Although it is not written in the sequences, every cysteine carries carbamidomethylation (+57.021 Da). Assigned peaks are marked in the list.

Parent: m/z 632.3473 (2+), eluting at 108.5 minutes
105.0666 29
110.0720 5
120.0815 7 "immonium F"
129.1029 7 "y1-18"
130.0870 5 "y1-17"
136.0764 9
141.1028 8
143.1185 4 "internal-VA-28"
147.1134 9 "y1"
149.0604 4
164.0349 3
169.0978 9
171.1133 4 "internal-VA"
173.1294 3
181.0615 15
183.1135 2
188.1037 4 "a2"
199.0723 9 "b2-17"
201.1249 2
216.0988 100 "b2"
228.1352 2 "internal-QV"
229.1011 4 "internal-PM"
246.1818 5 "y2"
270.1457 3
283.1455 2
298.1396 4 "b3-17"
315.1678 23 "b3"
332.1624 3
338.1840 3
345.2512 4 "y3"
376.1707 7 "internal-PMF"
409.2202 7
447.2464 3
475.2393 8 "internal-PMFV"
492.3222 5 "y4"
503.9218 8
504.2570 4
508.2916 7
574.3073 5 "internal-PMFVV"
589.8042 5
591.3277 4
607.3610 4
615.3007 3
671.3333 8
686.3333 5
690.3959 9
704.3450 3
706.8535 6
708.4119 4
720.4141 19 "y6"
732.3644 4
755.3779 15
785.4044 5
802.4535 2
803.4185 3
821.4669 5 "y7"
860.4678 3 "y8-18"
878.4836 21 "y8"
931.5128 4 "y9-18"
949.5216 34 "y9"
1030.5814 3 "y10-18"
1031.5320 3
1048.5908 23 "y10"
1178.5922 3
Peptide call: SQVAGTPMFVVK (99%)
Elemental formula: C57H94N14O16S
Explained intensity: 60%
Protein's organism: Homo sapiens
Measured neutral mass: 1262.680 Da
Order taken from the database: S1-Q2, P7-M8

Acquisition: The sample comes from Homo sapiens. The sample: method: Q Exactive, LC-MS/MS. Peptide fragmentation: HCD.